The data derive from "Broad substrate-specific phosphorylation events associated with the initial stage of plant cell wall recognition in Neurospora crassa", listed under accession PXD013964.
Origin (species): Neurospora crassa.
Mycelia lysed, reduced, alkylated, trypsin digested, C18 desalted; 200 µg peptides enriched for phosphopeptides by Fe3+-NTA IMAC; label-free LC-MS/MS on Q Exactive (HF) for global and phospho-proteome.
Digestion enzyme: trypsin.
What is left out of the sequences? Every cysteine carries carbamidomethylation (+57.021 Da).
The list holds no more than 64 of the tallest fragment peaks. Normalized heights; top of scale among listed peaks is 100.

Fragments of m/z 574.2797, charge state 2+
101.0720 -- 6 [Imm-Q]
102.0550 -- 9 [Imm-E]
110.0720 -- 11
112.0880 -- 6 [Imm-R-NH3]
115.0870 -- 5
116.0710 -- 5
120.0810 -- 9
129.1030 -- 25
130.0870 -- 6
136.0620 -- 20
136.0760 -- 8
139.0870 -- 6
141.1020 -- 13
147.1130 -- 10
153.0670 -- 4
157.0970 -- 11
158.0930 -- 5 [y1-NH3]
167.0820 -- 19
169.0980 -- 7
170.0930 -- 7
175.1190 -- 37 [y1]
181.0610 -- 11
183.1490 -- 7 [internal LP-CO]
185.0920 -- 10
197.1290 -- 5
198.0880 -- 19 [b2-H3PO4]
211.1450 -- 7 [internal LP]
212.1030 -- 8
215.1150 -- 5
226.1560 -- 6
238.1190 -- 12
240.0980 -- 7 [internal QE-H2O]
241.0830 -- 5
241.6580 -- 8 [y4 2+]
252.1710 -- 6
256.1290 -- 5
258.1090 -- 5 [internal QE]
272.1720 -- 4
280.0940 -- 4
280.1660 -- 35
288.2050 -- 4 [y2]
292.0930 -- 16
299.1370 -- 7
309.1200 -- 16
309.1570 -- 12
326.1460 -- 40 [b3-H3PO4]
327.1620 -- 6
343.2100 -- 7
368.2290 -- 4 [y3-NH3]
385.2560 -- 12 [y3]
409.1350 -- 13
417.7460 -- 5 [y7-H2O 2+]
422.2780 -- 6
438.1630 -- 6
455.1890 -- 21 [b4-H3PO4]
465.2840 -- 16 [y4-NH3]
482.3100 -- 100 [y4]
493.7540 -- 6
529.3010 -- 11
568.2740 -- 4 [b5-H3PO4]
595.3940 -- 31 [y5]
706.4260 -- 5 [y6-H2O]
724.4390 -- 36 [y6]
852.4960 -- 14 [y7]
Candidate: S(+79.97)QQELPPLR
Est. probability: 0.99
Mods: phosphorylation on S1
Calculated mass: 1146.5434 Da
Source protein: BHLH domain-containing protein (NCU02957, V5IRG9)
Position in protein: 440-448
Species: Neurospora crassa
Order not shown by the fragments: S1-Q2